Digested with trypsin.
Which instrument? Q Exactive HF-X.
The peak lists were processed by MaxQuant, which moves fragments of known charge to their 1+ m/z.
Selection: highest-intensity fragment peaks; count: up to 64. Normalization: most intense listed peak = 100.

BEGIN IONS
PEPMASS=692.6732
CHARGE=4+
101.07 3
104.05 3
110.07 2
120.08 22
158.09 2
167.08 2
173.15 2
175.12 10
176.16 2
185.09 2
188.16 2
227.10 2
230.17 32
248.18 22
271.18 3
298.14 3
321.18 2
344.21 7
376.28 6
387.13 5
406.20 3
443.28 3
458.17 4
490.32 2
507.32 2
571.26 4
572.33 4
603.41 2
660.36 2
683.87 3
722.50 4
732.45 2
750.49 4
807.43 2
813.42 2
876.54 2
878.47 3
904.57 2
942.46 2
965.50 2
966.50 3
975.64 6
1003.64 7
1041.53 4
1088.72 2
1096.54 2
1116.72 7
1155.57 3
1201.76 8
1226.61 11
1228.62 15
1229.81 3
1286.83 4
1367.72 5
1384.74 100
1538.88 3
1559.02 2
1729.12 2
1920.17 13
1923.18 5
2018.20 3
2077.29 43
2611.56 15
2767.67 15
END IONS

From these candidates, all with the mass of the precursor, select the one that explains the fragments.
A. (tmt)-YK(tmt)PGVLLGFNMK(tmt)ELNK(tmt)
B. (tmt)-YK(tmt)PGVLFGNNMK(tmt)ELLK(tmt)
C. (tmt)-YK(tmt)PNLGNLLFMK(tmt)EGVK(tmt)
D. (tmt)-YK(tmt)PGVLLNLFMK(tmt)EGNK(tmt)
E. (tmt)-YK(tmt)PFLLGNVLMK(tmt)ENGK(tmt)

Answer: A
b and y ions matched in the spectrum: 12 for A, 7 for B, 3 for C, 9 for D and 3 for E.

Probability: 0.99
Explained peaks:
immonium M	104.05
immonium F	120.08
whole tag	230.17
y1	376.28
y2	490.32
y3	603.41
a2	722.50
y4	732.45
b2	750.49
b4	904.57
a5	975.64
b5	1003.64
a6	1088.72
b6	1116.72
b7	1229.81
b8	1286.83
y9	1538.88
y14	2018.20
precursor	2767.67